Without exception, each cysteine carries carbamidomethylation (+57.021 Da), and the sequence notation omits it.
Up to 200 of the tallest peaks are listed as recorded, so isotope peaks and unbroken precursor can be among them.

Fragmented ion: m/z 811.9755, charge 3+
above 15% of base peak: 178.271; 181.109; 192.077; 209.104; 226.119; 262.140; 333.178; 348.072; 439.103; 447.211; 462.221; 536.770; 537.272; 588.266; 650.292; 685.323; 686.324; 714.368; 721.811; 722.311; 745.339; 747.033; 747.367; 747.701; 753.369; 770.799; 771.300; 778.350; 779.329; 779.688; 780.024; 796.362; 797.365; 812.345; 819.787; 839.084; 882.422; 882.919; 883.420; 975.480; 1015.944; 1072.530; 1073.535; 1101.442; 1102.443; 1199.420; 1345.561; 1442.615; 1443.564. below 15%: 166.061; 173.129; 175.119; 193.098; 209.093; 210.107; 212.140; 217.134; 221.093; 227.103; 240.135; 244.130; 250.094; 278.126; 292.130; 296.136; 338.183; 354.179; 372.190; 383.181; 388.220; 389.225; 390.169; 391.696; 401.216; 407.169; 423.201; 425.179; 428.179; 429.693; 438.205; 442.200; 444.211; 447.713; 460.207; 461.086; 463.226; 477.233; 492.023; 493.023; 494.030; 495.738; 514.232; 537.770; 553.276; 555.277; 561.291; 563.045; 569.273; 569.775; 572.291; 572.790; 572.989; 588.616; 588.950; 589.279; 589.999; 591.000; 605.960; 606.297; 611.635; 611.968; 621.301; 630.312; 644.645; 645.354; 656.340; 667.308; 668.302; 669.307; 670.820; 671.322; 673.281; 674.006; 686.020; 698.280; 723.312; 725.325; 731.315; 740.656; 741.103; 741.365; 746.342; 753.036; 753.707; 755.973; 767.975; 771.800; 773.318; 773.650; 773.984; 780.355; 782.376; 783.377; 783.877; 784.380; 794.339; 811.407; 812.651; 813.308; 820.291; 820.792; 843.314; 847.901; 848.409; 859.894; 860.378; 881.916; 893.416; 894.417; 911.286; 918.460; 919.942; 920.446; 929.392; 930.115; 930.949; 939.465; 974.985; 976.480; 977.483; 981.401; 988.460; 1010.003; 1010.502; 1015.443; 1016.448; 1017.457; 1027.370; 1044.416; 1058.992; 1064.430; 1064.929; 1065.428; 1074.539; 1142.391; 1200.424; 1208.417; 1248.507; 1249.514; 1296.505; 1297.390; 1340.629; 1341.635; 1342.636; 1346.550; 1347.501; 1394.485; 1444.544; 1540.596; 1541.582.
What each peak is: y(2) = 262.140 | y(3) = 333.178 | y(4) = 462.221 | y(5) = 561.291 | y(7) = 843.314 | y(11) = 1297.390 | y(14)²⁺ = 819.787 | b(2) = 209.104 | b(3) = 296.136 | b(4) = 425.179 | b(5) = 553.276 | b(6) = 668.302 | b(7) = 796.362 | b(8) = 893.416 | b(8)²⁺ = 447.211 | b(9)²⁺ = 495.738 | b(10)²⁺ = 569.273 | y(2)-H2O = 244.130 | y(4)-H2O = 444.211 | y(6)-H3PO4 = 630.312 | y(7)-H3PO4 = 745.339 | y(9)-H3PO4 = 1027.370 | y(10)-H3PO4 = 1142.391 | y(11)-H3PO4 = 1199.420 | y(14)-H3PO4 = 1540.596 | y(14)-H3PO4²⁺ = 770.799 | y(19)-H3PO4²⁺ = 1064.430 | b(3)-H2O = 278.126 | b(4)-H2O = 407.169 | b(6)-H2O = 650.292 | b(7)-H2O = 778.350 | b(7)-NH3²⁺ = 390.169 | b(8)-H2O²⁺ = 438.205 | a(2) = 181.109 | internal KDQ = 372.190 | internal SEKD = 460.207 | internal PPFGD = 514.232 | b(2)+i = 210.107 | b(8)²⁺+i = 447.713 | y(4)+i = 463.226 | b(10)²⁺+i = 569.775 | b(6)+i = 669.307 | y(7)-H3PO4+i = 746.342 | y(14)-H3PO4²⁺+i = 771.300 | y(14)-H3PO4²⁺+2i = 771.800 | b(7)+i = 797.365 | y(14)²⁺+i = 820.291 | y(14)²⁺+2i = 820.792 | b(8)+i = 894.417 | y(19)-H3PO4²⁺+i = 1064.929 | y(19)-H3PO4²⁺+2i = 1065.428 | y(11)-H3PO4+i = 1200.424 | y(14)-H3PO4+i = 1541.582
Candidate peptides:
- AHSEKDQPPFGDS[Phospho]DDS[Phospho]VEADK | 99%
Elemental formula: C94H142N26O46P2 | Calculated monoisotopic mass: 2432.9047 Da | Error: -0.0 ppm | Matched intensity: 32% | Bonds covered: 14 of 20 | Order taken from the database: A1-H2, G11-D14, D15-S16, D20-K21

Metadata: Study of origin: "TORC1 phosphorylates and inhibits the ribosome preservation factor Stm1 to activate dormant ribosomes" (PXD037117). The study's record names Saccharomyces cerevisiae and Homo sapiens. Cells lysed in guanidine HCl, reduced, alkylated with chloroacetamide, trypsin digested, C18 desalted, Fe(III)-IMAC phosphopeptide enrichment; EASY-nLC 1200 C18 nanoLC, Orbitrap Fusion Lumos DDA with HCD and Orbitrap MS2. Conditions of this sample: extract: phosphopeptides (Fe(III)-IMAC enrichment). The experiment used Orbitrap Fusion Lumos as its mass spectrometer.